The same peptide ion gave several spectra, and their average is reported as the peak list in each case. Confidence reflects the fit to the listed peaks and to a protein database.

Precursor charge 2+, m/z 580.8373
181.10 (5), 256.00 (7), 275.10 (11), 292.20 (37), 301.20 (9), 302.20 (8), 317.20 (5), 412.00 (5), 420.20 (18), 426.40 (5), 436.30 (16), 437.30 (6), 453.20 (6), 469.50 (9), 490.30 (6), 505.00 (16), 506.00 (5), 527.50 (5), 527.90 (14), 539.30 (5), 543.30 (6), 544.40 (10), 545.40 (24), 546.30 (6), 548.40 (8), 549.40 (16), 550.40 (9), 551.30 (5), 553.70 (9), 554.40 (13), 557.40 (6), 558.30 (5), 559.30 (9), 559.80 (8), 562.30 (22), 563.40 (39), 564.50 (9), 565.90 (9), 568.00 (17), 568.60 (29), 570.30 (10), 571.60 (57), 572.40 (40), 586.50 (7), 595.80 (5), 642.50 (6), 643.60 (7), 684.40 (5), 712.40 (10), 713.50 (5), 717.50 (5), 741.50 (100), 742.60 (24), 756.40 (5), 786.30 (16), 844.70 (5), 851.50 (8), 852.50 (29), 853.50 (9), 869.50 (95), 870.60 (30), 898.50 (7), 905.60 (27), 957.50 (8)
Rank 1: YQQPTLLLGK
Confidence in the match: 99%
PTMs: none
Theoretical neutral mass: 1159.6601 Da
Explained intensity: 45%
Protein match: Cleavage factor two protein 2 (cft2, O74740)
Organism: Schizosaccharomyces pombe
Order not fixed by the main ion series: Y1-Q2, P4-T5, G9-K10
Ion assignments:
m/z 275.10: b2-NH3
m/z 292.20: b2
m/z 317.20: y3
m/z 420.20: b3
m/z 543.30: y5
m/z 571.60: p-H2O^2+
m/z 741.50: y7
m/z 742.60: y7 isotope
m/z 851.50: y8-H2O
m/z 852.50: y8-NH3
m/z 853.50: y8-NH3 isotope
m/z 869.50: y8
m/z 870.60: y8 isotope
m/z 957.50: b8

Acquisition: The sample was taken from Schizosaccharomyces pombe. The spectra were recorded with CID fragmentation. Expect fragment mass errors of up to 0.5 m/z.